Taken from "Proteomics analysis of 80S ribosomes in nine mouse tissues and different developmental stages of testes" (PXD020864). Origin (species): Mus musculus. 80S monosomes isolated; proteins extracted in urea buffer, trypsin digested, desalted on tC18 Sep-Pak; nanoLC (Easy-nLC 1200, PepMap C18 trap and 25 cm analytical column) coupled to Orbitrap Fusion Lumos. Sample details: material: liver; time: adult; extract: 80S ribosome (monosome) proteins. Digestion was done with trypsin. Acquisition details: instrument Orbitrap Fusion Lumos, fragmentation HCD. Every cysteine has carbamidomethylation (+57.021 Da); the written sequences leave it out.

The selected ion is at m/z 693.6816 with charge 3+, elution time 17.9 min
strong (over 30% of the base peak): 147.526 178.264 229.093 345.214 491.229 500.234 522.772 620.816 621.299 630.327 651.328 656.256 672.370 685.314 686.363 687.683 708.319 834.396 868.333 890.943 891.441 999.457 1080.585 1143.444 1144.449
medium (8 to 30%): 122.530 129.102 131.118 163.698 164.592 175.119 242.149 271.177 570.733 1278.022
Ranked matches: {"GAGLLQRPGTEPGHSAGSSGSR": "fairly confident"}
Formula: C84H139N31O31
Calculated monoisotopic mass: 2078.0253 Da
Matched intensity: 43%
Cleavages seen: 6 of 21
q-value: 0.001
Neutral mass: 2078.023 Da
Stretches of unproven order: G1-L4, Q6-E11, P12-H14, A16-S21
Explained peaks:
ion	m/z
y1	175.119
y7	621.299
y8	708.319
y11	999.457
y11^2	500.234
y17^2	834.396
y18^2	890.943
b11	1080.585
b14^2	686.363
y11-H2O^2	491.229
prec-H2O^3	687.683
internal-AGL	242.149
y18^2 isotope	891.441